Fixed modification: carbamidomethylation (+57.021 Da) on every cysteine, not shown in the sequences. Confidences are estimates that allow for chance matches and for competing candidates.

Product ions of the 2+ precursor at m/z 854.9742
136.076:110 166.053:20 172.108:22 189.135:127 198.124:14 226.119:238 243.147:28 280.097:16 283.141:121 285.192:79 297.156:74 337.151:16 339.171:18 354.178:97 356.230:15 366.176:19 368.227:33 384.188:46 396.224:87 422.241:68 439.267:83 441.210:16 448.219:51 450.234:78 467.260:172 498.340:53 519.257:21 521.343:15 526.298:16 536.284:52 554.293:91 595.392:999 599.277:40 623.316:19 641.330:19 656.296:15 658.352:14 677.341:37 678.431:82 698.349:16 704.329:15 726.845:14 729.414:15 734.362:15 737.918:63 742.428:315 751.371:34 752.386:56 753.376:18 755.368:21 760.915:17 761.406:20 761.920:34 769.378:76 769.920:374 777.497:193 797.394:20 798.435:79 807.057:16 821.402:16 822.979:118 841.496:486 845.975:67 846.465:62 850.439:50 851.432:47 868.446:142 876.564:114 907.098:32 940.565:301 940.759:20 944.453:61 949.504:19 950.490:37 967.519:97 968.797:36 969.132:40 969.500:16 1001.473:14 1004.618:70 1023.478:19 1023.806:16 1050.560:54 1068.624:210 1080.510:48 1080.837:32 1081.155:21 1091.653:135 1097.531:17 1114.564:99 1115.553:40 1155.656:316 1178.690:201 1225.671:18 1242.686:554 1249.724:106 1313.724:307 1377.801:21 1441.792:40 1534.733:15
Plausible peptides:
1. LGPQASSQVVM(ox)PPLVR(me): 99%
Protein match: Transcriptional repressor p66-alpha (GATAD2A, Q86YP4); Protein's organism: Homo sapiens; Neutral mass: 1707.934 Da; Order taken from the database: P13-V15
Annotation: 172.108 [y1-NH3] | 189.135 [y1] | 198.124 [PQ-CO internal] | 226.119 [PQ internal] | 283.141 [GPQ internal] | 297.156 [PQA internal] | 354.178 [GPQA internal] | 368.227 [a4] | 384.188 [PQAS internal] | 396.224 [b4] | 439.267 [a5] | 450.234 [b5-NH3] | 467.260 [b5] | 498.340 [y4] | 526.298 [y9-NH3²⁺] | 536.284 [b6-H2O] | 554.293 [b6] | 595.392 [y5] | 599.277 [PQASSQ internal] | 623.316 [b7-H2O] | 641.330 [b7] | 678.431 [y6-CH4SO] | 737.918 [y14-CH4SO²⁺] | 742.428 [y6] | 751.371 [b8-H2O] | 760.915 [y14-H2O²⁺] | 761.406 [y14-NH3²⁺] | 769.378 [b8] | 769.920 [y14²⁺] | 777.497 [y7-CH4SO] | 798.435 [y15²⁺] | 822.979 [prec-CH4SO²⁺] | 841.496 [y7] | 845.975 [prec-H2O²⁺] | 846.465 [prec-NH3²⁺] | 850.439 [b9-H2O] | 851.432 [b9-NH3] | 868.446 [b9] | 876.564 [y8-CH4SO] | 940.565 [y8] | 949.504 [b10-H2O] | 950.490 [b10-NH3] | 967.519 [b10] | 1004.618 [y9-CH4SO] | 1050.560 [b11-CH4SO] | 1068.624 [y9] | 1091.653 [y10-CH4SO] | 1097.531 [b11-NH3] | 1114.564 [b11] | 1155.656 [y10] | 1178.690 [y11-CH4SO] | 1225.671 [y11-NH3] | 1242.686 [y11] | 1249.724 [y12-CH4SO] | 1313.724 [y12] | 1441.792 [y13]

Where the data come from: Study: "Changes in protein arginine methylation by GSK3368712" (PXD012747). The sample derives from Homo sapiens. The study asks how inhibiting Type I protein arginine methyltransferases with GSK3368712 changes arginine methylation in cancer cell lines. Cells were treated with DMSO, GSK3368712, the PRMT5 inhibitor GSK3203591 or both for 4 days. Methylated peptides were enriched with antibodies against monomethyl, asymmetric dimethyl and symmetric dimethyl arginine. Enzymatic digestion was performed using trypsin. The experiment used HCD for fragmentation.